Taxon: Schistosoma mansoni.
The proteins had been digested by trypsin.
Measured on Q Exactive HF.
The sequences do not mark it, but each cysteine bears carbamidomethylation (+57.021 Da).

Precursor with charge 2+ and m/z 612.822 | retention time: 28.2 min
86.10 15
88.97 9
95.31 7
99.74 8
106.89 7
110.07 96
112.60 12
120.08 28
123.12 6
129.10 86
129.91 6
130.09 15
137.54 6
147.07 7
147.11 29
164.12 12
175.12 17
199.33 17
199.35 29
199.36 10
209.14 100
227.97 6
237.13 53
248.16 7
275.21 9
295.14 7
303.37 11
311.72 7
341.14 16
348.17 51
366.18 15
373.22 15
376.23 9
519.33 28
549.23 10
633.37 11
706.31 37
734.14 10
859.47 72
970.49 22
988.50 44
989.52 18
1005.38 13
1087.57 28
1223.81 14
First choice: HVEPENPFKK (prob. 99%)
PTMs: none
Chemical formula: C56H85N15O16
Theoretical neutral mass: 1223.6299 Da
Bond coverage: 7 of 9
Observed mass: 1223.629 Da
Annotation:
86.10 15 ?
88.97 9 ?
95.31 7 ?
99.74 8 ?
106.89 7 ?
110.07 96 Imm-H
112.60 12 ?
120.08 28 Imm-F
123.12 6 ?
129.10 86 y1-H2O
129.91 6 ?
130.09 15 y1-NH3
137.54 6 ?
147.07 7 ?
147.11 29 y1
164.12 12 ?
175.12 17 ?
199.33 17 ?
199.35 29 ?
199.36 10 ?
209.14 100 a2
227.97 6 ?
237.13 53 b2
248.16 7 ?
275.21 9 y2
295.14 7 ?
303.37 11 ?
311.72 7 ?
341.14 16 int(PEN)
348.17 51 b3-H2O
366.18 15 b3
373.22 15 int(PFK)
376.23 9 ?
519.33 28 y4
549.23 10 ?
633.37 11 y5
706.31 37 b6
734.14 10 ?
859.47 72 y7
970.49 22 y8-H2O
988.50 44 y8
989.52 18 ?
1005.38 13 ?
1087.57 28 y9
1223.81 14 ?